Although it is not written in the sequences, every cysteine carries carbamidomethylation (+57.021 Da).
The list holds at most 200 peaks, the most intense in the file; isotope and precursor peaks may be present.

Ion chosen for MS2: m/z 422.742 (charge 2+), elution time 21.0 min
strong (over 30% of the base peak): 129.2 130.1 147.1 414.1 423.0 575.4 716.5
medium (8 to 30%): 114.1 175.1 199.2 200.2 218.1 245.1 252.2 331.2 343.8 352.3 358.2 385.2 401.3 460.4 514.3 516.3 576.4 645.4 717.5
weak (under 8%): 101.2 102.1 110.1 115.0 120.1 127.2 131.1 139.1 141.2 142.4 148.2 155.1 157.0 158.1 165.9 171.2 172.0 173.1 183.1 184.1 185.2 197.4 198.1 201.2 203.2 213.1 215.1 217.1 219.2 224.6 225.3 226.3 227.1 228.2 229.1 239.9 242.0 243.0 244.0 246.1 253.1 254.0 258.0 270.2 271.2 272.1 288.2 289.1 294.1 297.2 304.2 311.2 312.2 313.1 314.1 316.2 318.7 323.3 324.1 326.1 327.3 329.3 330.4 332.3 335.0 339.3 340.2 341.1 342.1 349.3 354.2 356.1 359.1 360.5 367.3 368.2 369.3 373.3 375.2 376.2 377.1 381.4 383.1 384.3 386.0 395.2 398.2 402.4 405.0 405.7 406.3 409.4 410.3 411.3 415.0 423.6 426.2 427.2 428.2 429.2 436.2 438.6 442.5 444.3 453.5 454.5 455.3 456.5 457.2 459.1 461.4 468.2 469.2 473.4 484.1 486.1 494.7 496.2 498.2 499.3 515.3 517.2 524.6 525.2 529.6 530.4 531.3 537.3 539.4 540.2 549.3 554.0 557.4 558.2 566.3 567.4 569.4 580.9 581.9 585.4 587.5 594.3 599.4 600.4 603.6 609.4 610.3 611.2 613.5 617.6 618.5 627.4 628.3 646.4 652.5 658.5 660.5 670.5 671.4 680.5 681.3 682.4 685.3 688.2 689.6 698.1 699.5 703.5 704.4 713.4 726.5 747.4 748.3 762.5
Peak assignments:
129.2 → y1-H2O
147.1 → y1
575.4 → y5
414.1 → precursor-H2O++
218.1 → y2
252.2 → b2-H2O
576.4 → y5 isotope
331.2 → y3
385.2 → b3
200.2 → y2-H2O
514.3 → b4
352.3 → y6++
460.4 → y4
114.1 → a1
627.4 → b5
496.2 → b4-H2O
270.2 → b2
515.3 → b4 isotope
461.4 → y4 isotope
628.3 → b5 isotope
386.0 → b3 isotope
Best hit: [+27.9949]-IKDELAK (90%)
Chemical formula: C37H65N9O13 | Monoisotopic mass: 843.4702 Da | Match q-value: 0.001 | Source protein: Myosin-2 (MYH2, Q9UKX2) | Residues: 865-871 | Protein's organism: Homo sapiens | Order taken from the database: none

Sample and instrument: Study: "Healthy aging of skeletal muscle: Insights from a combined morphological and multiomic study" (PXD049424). Sample species: Homo sapiens. Sample details: material: skeletal muscle biopsy; clinical group: healthy (no neuromuscular disorder); extract: whole tissue protein lysate, tryptic digest. Digestion: trypsin. The mass spectrometer used was Orbitrap Fusion Lumos, with HCD as the fragmentation method. Fragments were measured at unit resolution, so match them within 0.5 m/z.